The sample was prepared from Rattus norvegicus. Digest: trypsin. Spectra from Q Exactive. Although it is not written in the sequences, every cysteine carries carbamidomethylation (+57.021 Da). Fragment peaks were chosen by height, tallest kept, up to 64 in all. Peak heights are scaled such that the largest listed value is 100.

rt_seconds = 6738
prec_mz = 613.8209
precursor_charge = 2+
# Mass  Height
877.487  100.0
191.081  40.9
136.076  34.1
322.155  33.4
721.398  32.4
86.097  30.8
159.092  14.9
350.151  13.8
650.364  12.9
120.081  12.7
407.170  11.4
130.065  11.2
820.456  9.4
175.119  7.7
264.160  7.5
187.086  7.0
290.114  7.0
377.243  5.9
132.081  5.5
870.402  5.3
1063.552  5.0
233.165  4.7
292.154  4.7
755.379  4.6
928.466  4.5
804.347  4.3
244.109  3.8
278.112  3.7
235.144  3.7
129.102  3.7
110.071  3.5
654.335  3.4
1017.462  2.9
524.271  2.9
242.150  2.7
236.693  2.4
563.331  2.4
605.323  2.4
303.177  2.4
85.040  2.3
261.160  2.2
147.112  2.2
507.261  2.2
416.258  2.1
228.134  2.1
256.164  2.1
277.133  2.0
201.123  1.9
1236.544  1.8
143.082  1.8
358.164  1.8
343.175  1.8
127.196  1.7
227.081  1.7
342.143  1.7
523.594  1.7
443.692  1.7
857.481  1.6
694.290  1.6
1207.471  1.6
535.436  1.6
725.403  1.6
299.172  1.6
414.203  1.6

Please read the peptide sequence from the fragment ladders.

Precursor at m/z 613.8209 and 2+, hence neutral mass 1225.627 Da.

y ladder (C-terminus first), start = water + proton (19.018):
y1 175.119: +156.101 = R
y2 303.177: +128.058 = Q
y3 416.258: +113.081 = L/I
y4 563.331: +147.073 = F
y5 650.364: +87.033 = S
y6 721.398: +71.034 = A
y7 820.456: +99.058 = V
y8 877.487: +57.031 = G
y9 1063.552: +186.065 = W
From: last y ion; to: whole peptide (MH+); difference: 163.08 = Y

Reading the b ions from the N-terminus, with a proton (1.007) as the start:
b2 350.151: +349.144 = a gap, perhaps W + Y
b3 407.170: +57.019 = G

matched_peptide = YWGVASFLQR; calculated_mass = 1225.624 Da. These steps cannot tell L from I.

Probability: 0.99
Annotation:
* 86.097 = Imm-L/I
* 120.081 = Imm-F
* 136.076 = Imm-Y
* 159.092 = Imm-W
* 175.119 = y1
* 228.134 = internal GVA
* 233.165 = internal FL-28
* 242.150 = internal LQ
* 244.109 = internal WG
* 261.160 = internal FL
* 303.177 = y2
* 322.155 = a2
* 343.175 = internal WGV
* 350.151 = b2
* 407.170 = b3
* 416.258 = y3
* 563.331 = y4
* 650.364 = y5
* 721.398 = y6
* 820.456 = y7
* 877.487 = y8
* 1063.552 = y9